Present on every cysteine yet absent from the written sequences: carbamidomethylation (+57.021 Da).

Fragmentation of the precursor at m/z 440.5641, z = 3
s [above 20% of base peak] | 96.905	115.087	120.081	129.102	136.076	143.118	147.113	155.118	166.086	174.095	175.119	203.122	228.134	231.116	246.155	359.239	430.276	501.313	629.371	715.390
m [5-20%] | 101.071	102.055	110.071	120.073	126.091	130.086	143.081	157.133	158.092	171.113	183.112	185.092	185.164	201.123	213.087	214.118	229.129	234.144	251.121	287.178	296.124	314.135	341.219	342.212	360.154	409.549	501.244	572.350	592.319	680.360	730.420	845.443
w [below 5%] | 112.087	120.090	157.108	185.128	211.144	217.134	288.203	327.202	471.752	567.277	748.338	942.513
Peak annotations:
- y1, 175.12
- y2, 246.16
- y3, 359.24
- y4, 430.28
- y5, 501.31
- y6, 572.35
- y7, 629.37
- y8, 730.42
- y9, 845.44
- y10^2+, 471.75
- b2, 231.12
- b7, 748.34
- y1-H2O, 157.11
- y1-NH3, 158.09
- y2-NH3, 229.13
- y3-NH3, 342.21
- a2, 203.12
- internal AA-CO, 115.09
- internal AA, 143.08
- internal AL-CO, 157.13
- internal PD-CO, 185.09
- internal AL, 185.13
- internal PD, 213.09
- internal AAA, 214.12
- internal PDT-H2O, 296.12
- internal PDT, 314.14
- internal AAAL, 327.20
- internal FPD, 360.15
- immonium R-NH3, 112.09
- immonium F, 120.08
Proposed sequence: VMFPDTGAAALAR (confidence 99%)
Formula: C58H94N16O17S; Monoisotopic mass: 1318.6704 Da; Backbone bonds with an ion: 11 of 12; Observed mass: 1318.670 Da

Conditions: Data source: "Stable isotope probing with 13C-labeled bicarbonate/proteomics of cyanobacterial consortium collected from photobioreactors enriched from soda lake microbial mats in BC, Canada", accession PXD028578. Digested with trypsin. Mass spectrometer: Q Exactive. Fragmentation method: HCD.